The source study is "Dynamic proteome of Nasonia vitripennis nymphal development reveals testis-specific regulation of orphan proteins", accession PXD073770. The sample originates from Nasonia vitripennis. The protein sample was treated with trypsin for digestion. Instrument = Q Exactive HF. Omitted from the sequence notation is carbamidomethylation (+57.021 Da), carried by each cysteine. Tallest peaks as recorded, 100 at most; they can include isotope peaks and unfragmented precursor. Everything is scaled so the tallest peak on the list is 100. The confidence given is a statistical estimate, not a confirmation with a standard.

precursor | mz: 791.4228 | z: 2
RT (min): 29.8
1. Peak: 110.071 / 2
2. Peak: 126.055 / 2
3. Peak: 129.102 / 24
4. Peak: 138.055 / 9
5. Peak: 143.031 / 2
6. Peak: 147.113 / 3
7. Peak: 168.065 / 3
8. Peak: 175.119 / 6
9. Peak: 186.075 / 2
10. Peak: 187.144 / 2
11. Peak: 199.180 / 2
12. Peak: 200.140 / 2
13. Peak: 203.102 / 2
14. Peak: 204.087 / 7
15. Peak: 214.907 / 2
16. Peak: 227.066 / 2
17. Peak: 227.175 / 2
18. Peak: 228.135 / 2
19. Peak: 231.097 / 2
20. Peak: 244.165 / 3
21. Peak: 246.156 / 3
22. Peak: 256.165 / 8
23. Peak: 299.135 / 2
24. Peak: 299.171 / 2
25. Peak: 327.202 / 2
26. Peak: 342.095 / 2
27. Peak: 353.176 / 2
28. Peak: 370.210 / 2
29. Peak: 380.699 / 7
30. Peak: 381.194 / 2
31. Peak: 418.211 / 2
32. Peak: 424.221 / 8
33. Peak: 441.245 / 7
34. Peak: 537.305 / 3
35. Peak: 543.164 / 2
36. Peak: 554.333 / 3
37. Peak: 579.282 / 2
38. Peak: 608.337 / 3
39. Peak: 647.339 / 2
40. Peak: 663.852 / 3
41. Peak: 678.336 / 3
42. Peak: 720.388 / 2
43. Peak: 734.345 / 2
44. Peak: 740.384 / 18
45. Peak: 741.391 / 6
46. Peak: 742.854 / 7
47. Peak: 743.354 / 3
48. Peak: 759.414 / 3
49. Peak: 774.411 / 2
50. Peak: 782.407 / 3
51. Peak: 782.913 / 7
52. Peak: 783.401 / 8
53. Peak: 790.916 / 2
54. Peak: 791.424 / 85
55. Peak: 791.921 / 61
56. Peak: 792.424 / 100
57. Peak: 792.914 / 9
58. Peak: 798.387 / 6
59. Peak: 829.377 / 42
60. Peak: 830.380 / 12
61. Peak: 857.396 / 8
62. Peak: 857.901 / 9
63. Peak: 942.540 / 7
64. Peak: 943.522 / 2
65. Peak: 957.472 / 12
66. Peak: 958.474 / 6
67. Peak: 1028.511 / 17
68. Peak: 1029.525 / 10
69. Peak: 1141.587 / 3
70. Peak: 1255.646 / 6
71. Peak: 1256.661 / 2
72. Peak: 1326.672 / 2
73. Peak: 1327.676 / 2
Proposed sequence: AALANLAKPNENEAR, 99%
Matched intensity: 67%
Bond coverage: 9 of 14
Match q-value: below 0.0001
Protein: DNA topoisomerase (100117184, A0A7M7G757)
Protein positions: 160-174
Taxon: Nasonia vitripennis
Observed mass: 1580.831 Da
Stretches of unproven order: P9-E13
Fragment ions: 175.12 y1 +R | 246.16 y2 +A | 829.38 y7 | 957.47 y8 +K | 1028.51 y9 +A | 1141.59 y10 +L | 1255.65 y11 +N | 1326.67 y12 +A | 663.85 y12²⁺ | 720.39 y13²⁺ +L | 256.17 b3 +AAL | 327.20 b4 +A | 441.25 b5 +N | 554.33 b6 +L | 424.22 b5-NH3 | 537.31 b6-NH3 | 608.34 b7-NH3 | 782.41 parent-H2O²⁺ | 782.91 parent-NH3²⁺ | 791.42 parent²⁺ | 200.14 int(AK) | 228.14 int(NL) | 299.17 int(LAN) | 370.21 int(ALAN) | 791.92 parent²⁺ isotope | 792.42 parent²⁺ 2nd isotope | 830.38 y7 isotope | 958.47 y8 isotope | 1327.68 y12 isotope